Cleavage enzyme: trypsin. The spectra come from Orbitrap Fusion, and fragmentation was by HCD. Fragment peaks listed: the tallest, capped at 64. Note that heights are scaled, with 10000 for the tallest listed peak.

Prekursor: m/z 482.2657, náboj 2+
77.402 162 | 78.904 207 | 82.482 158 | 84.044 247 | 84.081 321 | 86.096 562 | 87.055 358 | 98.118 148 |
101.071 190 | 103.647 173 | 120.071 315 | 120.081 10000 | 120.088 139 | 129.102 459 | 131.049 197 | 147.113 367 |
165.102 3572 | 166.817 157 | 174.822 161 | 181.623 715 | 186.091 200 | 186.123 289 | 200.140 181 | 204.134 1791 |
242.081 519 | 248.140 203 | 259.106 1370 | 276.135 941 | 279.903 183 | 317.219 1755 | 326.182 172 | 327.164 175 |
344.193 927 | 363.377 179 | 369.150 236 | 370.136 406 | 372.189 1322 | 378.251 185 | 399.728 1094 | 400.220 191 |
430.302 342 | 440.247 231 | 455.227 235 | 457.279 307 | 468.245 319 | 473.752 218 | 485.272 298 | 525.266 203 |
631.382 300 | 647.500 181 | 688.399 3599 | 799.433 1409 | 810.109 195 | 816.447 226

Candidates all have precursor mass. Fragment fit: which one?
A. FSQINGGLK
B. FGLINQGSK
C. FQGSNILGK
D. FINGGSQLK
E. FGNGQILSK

FQGSNILGK, labeled C.

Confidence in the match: 0.99
Peak assignments: {"immonium F": 120.081, "y7": 688.399, "y2": 204.134, "y3": 317.219, "y8-17": 799.433, "b2-17": 259.106, "int. GSNI": 372.189, "y8-18^2": 399.728, "b2": 276.135, "immonium L/I": 86.096, "y1-18": 129.102, "y1": 147.113, "immonium N": 87.055, "y4": 430.302, "immonium K-17": 84.081, "y6": 631.382, "y2-18": 186.123, "immonium Q-17": 84.044, "prec-17^2": 473.752, "a2": 248.140, "y8-17^2": 400.220, "immonium Q": 101.071}